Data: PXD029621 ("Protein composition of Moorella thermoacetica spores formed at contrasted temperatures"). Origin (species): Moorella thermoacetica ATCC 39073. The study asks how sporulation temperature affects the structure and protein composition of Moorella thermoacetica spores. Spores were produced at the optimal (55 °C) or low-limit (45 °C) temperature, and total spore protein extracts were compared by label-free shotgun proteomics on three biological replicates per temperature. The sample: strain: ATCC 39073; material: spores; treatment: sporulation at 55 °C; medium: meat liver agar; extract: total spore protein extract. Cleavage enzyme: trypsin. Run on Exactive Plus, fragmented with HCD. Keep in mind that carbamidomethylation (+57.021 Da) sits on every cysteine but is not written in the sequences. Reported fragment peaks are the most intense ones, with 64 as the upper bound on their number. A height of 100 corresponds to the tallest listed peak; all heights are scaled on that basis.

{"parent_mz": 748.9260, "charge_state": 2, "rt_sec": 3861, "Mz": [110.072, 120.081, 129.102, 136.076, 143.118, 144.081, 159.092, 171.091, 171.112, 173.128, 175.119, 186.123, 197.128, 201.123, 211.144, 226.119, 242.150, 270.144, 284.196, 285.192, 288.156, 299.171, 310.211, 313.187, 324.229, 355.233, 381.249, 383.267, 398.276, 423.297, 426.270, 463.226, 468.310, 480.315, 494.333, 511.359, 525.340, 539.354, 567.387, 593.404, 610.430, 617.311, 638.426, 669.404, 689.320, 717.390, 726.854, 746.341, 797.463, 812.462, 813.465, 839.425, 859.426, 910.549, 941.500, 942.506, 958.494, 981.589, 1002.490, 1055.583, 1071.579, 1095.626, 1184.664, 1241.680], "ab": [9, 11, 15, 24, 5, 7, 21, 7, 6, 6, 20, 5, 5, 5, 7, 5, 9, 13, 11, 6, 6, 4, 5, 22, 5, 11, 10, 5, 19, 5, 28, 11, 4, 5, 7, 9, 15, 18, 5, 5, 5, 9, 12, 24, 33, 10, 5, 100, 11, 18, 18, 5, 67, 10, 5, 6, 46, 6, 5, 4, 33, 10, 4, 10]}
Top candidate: AALGLLVLGPEGSSGR
Confidence: uncertain
Competing matches: AALGILVLGPEGSSGR (uncertain)
Interpreted peaks (top candidate): [(175.119, "y1"), (463.226, "y5"), (689.320, "y7"), (746.341, "y8"), (859.426, "y9"), (958.494, "y10"), (1071.579, "y11"), (1184.664, "y12"), (1241.680, "y13"), (313.187, "b4"), (426.270, "b5"), (539.354, "b6"), (638.426, "b7"), (285.192, "a4"), (398.276, "a5"), (511.359, "a6"), (610.430, "a7"), (143.118, "internal-LG-28"), (171.112, "internal-LG"), (242.150, "internal-ALG"), (284.196, "internal-LGL"), (355.233, "internal-ALGL"), (383.267, "internal-GLLV")]